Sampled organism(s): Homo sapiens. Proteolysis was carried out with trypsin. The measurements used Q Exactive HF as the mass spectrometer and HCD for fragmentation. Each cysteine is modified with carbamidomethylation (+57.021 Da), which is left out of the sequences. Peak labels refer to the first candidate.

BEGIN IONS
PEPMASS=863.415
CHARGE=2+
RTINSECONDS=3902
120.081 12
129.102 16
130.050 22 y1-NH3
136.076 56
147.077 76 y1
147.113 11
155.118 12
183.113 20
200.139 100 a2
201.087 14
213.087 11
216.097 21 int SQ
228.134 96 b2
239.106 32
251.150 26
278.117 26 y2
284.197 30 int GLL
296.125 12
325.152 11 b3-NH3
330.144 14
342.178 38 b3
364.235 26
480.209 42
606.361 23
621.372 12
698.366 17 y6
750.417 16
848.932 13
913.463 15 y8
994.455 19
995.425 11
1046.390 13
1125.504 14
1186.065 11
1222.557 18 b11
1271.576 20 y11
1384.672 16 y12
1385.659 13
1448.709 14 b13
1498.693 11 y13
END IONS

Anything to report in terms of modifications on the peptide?
Modifications to report: none.

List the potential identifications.
NLNLNDESQHGLLMQ
Match confidence: 0.99

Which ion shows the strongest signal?
m/z: 200.139 | Ion: a2 | Description: the first 2 residues (NL), charge 1+, minus CO

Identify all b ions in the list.
b2, b3, b11 and b13.